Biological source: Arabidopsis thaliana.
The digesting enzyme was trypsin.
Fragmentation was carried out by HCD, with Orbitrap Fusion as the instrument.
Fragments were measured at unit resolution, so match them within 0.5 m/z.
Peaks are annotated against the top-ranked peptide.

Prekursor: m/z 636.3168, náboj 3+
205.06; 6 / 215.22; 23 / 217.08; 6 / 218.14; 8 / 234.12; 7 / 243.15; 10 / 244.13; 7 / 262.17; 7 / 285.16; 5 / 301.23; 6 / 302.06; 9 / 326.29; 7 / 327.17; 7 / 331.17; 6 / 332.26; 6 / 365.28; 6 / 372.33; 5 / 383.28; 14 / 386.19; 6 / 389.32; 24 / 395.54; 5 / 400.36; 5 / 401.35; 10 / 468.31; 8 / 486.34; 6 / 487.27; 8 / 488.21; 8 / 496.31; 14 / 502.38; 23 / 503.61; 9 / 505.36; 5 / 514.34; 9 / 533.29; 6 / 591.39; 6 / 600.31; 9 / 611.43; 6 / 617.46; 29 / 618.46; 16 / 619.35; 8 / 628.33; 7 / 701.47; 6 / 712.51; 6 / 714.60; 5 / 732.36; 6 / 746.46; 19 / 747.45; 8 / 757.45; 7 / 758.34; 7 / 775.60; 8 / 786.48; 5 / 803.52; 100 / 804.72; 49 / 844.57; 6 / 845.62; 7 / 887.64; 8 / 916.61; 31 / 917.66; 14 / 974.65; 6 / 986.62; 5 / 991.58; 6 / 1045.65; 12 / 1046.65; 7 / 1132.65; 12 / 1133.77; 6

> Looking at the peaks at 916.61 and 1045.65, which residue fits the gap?
Subtraction gives 129.04, which matches the residue mass of glutamate (E) (129.04).

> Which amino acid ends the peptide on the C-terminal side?
It is lysine (K).

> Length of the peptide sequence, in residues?
Peptide length = 18 residues.

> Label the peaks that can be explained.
[(332.26, "y3+"), (389.32, "y4+"), (502.38, "y5+"), (617.46, "y6+"), (746.46, "y7+"), (803.52, "y8+"), (916.61, "y9+"), (1045.65, "y10+"), (1132.65, "y11+"), (243.15, "b2+"), (401.35, "b4+"), (514.34, "b5+"), (628.33, "b6+"), (775.60, "b7+"), (991.58, "b9+"), (372.33, "y4-NH3+"), (786.48, "y8-NH3+"), (326.29, "b3-H2O+"), (383.28, "b4-H2O+"), (611.43, "b6-NH3+"), (757.45, "b7-H2O+"), (844.57, "b8-H2O+"), (487.27, "b9-H2O++"), (215.22, "a2+"), (486.34, "a5+"), (496.31, "b9++ or b5-H2O+"), (618.46, "y6+ M+1"), (804.72, "y8+ M+1"), (917.66, "y9+ M+1"), (1046.65, "y10+ M+1"), (1133.77, "y11+ M+1")]

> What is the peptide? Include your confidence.
  EITGINFSELGEDLGNAK (0.99)

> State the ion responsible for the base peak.
The annotation at m/z 803.52 is y8+, which stands for the last 8 residues (GEDLGNAK), charge 1+.

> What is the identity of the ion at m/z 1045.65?
For m/z 1045.65, the assignment is y10+: the last 10 residues (ELGEDLGNAK), charge 1+.